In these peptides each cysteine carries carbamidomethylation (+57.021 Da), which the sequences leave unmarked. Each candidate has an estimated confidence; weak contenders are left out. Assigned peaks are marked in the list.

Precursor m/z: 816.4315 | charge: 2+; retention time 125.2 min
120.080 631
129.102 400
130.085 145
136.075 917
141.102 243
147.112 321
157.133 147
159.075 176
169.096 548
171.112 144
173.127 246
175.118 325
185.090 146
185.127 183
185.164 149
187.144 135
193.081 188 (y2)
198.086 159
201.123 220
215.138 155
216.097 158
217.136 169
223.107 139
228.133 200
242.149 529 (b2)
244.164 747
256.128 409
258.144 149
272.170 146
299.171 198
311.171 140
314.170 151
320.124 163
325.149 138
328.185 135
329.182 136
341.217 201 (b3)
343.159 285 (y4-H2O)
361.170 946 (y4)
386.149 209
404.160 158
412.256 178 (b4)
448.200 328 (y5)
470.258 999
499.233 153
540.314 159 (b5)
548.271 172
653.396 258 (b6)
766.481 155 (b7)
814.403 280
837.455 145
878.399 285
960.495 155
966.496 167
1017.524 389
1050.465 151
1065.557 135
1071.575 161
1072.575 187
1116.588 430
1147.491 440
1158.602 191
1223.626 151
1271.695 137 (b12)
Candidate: IQVAQLLSTTESPASS
Confidence in the match: 99%
Modifications: none; Explained intensity: 20%; Bond coverage: 9 of 15; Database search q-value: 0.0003; From protein: Acetyl-CoA carboxylase 2 (Acacb, E9Q4Z2); Position in protein: 2433-2448; Species: Mus musculus; Measured neutral mass: 1630.848 Da; Order not shown by the fragments: I1-Q2, S8-E11, P13-A14

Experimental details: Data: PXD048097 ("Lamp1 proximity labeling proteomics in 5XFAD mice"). The biological material was derived from Mus musculus. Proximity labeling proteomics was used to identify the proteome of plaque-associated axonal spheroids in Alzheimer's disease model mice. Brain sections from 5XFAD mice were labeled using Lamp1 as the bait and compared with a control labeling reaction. Experimental condition: treatment: proximity labeling with Lamp1 bait. Proteolysis: trypsin. For these measurements the instrument was Q Exactive and fragmentation was done by HCD.